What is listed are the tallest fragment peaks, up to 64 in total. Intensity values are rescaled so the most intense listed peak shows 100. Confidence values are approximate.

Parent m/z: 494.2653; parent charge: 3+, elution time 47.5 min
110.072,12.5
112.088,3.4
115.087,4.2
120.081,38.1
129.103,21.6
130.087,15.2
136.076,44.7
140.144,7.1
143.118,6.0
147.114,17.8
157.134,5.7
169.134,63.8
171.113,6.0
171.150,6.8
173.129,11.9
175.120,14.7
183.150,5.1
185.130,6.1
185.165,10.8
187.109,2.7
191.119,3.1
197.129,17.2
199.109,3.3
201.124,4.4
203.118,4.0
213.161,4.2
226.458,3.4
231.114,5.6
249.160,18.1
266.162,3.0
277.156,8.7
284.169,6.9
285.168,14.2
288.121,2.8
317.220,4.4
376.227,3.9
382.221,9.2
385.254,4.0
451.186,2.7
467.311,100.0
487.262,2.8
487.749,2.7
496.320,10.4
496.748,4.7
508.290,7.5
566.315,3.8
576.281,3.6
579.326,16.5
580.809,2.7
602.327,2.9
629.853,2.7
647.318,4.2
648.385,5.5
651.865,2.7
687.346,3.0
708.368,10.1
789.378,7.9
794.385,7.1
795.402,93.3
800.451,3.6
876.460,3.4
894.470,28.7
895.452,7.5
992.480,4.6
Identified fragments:
147.114	y1
576.281	y4
647.318	y5
794.385	y6
992.480	y8
496.748	y8++
277.156	b2
376.227	b3
129.103	y1-H2O
130.087	y1-NH3
266.162	y2-H2O
249.160	a2
110.072	imm H
120.081	imm F
136.076	imm Y
Rank 1: YIVLPTFAYEHK (99%)
Molecular formula: C73H105N15O18; Theoretical neutral mass: 1479.7762 Da; Error: -1.4 ppm; Explained intensity: 27%; Backbone bonds with an ion: 7 of 11; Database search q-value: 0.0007; Residues the ladder does not order: Y1-I2, P5-T6, Y9-H11

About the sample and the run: The digest was prepared with trypsin. Fragmentation used: HCD.